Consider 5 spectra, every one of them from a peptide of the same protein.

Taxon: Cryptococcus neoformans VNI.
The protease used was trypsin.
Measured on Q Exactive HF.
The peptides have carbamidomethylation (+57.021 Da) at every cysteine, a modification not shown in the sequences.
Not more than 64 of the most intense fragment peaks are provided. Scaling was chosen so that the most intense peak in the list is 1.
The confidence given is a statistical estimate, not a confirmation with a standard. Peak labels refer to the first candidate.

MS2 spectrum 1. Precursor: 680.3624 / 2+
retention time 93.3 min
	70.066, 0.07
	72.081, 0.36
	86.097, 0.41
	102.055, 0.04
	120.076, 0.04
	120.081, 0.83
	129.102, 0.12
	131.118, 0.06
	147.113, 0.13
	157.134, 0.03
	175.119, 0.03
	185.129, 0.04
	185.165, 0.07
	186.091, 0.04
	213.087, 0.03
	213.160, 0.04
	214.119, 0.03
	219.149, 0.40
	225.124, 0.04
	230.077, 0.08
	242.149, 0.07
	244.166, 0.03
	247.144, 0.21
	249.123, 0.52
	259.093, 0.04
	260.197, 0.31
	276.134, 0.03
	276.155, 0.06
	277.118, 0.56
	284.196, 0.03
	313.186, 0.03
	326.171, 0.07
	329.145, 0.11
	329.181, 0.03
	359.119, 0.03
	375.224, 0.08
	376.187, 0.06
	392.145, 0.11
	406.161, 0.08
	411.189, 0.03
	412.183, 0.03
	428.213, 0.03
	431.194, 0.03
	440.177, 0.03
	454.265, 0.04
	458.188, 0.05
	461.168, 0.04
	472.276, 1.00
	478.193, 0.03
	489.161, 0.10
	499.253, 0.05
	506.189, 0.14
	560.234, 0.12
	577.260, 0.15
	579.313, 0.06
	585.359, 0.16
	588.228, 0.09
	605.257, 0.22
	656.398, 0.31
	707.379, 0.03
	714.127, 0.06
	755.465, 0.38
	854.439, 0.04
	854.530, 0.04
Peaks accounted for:
- y(1), 147.11
- y(2), 260.20
- y(3), 375.22
- y(4), 472.28
- y(5), 585.36
- y(6), 656.40
- y(7), 755.47
- y(8), 854.53
- b(2), 277.12
- b(3), 392.15
- b(4), 506.19
- b(5), 605.26
- y(1)-H2O, 129.10
- y(4)-H2O, 454.27
- b(4)-NH3, 489.16
- b(5)-NH3, 588.23
- a(2), 249.12
- a(4), 478.19
- a(5), 577.26
- int AI-CO, 157.13
- int AI, 185.13
- int PD, 213.09
- int NV, 214.12
- int DN, 230.08
- int VAI, 284.20
- int NVV, 313.19
- int IPD, 326.17
- int DNV, 329.15
- int EDN, 359.12
- int DNVV, 428.21
- int EDNV, 458.19
- immonium P, 70.07
- immonium V, 72.08
- immonium L/I, 86.10
- immonium E, 102.06
- immonium F, 120.08
Top candidate: FEDNVVAIPDLK (secure, 99%)

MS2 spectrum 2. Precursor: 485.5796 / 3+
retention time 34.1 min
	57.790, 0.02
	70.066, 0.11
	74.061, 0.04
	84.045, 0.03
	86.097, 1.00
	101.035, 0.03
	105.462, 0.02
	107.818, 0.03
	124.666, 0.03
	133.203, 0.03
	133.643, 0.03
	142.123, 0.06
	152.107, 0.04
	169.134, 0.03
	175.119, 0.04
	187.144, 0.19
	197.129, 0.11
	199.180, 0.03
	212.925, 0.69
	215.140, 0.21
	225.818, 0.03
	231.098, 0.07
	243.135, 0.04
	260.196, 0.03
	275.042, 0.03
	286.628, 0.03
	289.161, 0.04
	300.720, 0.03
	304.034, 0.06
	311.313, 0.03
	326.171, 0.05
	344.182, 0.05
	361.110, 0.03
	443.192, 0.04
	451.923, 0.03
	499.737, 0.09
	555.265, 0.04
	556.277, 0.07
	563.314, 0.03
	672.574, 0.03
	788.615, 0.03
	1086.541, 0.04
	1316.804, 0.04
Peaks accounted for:
- y(1), 175.12
- y(2), 289.16
- y(4), 555.27
- y(7)(2+), 443.19
- y(8)(2+), 499.74
- y(9)(2+), 556.28
- b(2), 215.14
- b(3), 344.18
- b(2)-H2O, 197.13
- b(3)-H2O, 326.17
- a(2), 187.14
- int TE, 231.10
- int EI, 243.14
- immonium T, 74.06
- immonium E-H2O, 84.05
- immonium L/I, 86.10
Top candidate: LTEIINSEHENR (secure, 99%)

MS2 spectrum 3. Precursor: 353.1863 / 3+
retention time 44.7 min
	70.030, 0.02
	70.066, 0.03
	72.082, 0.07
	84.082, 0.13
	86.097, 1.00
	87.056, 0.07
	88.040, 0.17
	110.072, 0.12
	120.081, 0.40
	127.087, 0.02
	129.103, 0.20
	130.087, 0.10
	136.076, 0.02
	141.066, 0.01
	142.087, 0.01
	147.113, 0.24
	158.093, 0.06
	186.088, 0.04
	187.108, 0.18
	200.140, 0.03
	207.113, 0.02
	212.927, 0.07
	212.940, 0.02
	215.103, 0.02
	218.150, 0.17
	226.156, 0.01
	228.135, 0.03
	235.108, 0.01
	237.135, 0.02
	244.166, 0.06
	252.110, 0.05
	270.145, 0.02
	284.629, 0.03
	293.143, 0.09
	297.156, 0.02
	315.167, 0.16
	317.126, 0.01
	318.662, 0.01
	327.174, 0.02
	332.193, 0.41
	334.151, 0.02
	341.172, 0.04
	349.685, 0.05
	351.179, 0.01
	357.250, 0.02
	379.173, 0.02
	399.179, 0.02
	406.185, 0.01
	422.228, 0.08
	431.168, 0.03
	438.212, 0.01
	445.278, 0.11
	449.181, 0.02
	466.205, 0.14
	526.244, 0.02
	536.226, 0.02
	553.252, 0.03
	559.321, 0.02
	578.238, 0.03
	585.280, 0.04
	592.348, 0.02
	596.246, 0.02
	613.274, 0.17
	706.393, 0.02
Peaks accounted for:
- y(1), 147.11
- y(2), 218.15
- y(3), 332.19
- y(4), 445.28
- y(5), 592.35
- y(6), 706.39
- y(7)(2+), 422.23
- b(2), 215.10
- b(4), 466.21
- b(5), 613.27
- y(1)-H2O, 129.10
- y(1)-NH3, 130.09
- y(2)-H2O, 200.14
- y(3)-NH3, 315.17
- b(3)-H2O, 334.15
- b(4)-NH3, 449.18
- b(5)-NH3, 596.25
- a(1), 88.04
- a(2), 187.11
- a(4), 438.21
- a(5), 585.28
- int NA-CO, 158.09
- int NA, 186.09
- int LN, 228.14
- int VH, 237.14
- int HN, 252.11
- int VHN, 351.18
- int HNF, 399.18
- immonium V, 72.08
- immonium K-NH3, 84.08
- immonium L/I, 86.10
- immonium N, 87.06
- immonium H, 110.07
- immonium F, 120.08
Top candidate: DVHNFLNAK (secure, 99%)

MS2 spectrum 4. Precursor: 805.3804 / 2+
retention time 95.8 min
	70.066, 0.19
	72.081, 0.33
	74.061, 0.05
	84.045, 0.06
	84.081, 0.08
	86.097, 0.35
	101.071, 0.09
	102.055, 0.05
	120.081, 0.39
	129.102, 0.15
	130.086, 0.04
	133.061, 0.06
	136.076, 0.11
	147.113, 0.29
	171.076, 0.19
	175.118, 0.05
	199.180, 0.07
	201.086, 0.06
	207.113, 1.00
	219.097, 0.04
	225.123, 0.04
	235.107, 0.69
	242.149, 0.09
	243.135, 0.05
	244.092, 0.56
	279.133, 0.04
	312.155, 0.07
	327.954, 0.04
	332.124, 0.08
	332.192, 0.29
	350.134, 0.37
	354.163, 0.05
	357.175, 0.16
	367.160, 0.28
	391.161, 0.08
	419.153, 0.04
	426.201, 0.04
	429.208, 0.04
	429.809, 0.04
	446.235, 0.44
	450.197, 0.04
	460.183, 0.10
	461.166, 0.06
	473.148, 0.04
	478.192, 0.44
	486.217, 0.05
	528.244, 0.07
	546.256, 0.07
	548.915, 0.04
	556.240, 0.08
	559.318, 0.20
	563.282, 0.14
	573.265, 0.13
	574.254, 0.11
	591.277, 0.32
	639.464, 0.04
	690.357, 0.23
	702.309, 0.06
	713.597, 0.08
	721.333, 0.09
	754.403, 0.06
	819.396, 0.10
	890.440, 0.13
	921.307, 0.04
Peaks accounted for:
- y(1), 147.11
- y(3), 332.19
- y(4), 446.24
- y(5), 559.32
- y(6), 690.36
- y(7), 819.40
- y(8), 890.44
- b(2), 235.11
- b(3), 350.13
- b(4), 478.19
- b(5), 591.28
- y(1)-H2O, 129.10
- y(1)-NH3, 130.09
- y(4)-NH3, 429.21
- b(3)-H2O, 332.12
- b(4)-H2O, 460.18
- b(4)-NH3, 461.17
- b(5)-H2O, 573.27
- b(5)-NH3, 574.25
- b(6)-H2O, 702.31
- a(2), 207.11
- a(4), 450.20
- a(5), 563.28
- int EA, 201.09
- int LE-H2O, 225.12
- int QL, 242.15
- int LE, 243.14
- int DQ, 244.09
- int DQL, 357.18
- int FDQ, 391.16
- int DQLE, 486.22
- immonium E-H2O, 84.05
- immonium K-NH3, 84.08
- immonium L/I, 86.10
- immonium Q, 101.07
- immonium E, 102.06
- immonium F, 120.08
Top candidate: SFDQLEAEMLNGQK (secure, 99%)

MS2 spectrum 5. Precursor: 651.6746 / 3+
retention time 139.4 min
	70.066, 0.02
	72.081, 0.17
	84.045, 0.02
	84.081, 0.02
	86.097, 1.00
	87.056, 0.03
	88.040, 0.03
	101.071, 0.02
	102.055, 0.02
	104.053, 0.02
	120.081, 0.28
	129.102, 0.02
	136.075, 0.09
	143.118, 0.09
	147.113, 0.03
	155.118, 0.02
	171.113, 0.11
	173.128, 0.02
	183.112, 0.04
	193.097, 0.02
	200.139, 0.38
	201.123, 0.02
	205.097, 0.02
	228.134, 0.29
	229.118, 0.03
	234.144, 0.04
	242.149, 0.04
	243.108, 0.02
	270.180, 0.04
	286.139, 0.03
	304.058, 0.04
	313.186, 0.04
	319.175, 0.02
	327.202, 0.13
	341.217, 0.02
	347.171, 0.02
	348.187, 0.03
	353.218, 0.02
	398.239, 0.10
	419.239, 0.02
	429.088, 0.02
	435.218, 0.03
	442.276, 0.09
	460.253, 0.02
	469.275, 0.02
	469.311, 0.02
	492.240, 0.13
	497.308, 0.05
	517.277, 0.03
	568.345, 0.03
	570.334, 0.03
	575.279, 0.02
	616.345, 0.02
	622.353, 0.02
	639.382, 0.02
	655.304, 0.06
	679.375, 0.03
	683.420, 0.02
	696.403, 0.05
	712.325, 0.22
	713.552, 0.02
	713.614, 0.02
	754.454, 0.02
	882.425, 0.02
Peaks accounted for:
- y(1), 147.11
- y(2), 234.14
- y(3), 348.19
- y(4), 435.22
- y(5), 492.24
- y(6), 655.30
- y(7), 712.33
- y(9), 882.43
- b(2), 228.13
- b(3), 327.20
- b(4), 398.24
- b(5), 497.31
- b(6), 568.35
- b(7), 639.38
- b(8), 696.40
- y(1)-H2O, 129.10
- b(7)-NH3, 622.35
- b(8)-NH3, 679.38
- a(1), 87.06
- a(2), 200.14
- a(5), 469.31
- int VA-CO, 143.12
- int VA, 171.11
- int ID-CO, 201.12
- int GF, 205.10
- int ID, 229.12
- int AVA, 242.15
- int VAV, 270.18
- int IDG, 286.14
- int AVAA, 313.19
- int VAVA, 341.22
- int AAGF, 347.17
- immonium V, 72.08
- immonium K-NH3, 84.08
- immonium L/I, 86.10
- immonium D, 88.04
- immonium F, 120.08
- immonium Y, 136.08
Top candidate: NIVAVAAGFIDGLGYGSNSK (secure, 99%)

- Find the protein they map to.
  Glycerol-3-phosphate dehydrogenase [NAD(+)] (CNAG_00121, J9VD92).

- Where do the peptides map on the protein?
  LTEIINSEHENR (52-63), FEDNVVAIPDLK (71-82), NIVAVAAGFIDGLGYGSNSK (207-226), SFDQLEAEMLNGQK (285-298), DVHNFLNAK (307-315).

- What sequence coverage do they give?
  Covered residues: 67/344 (19%).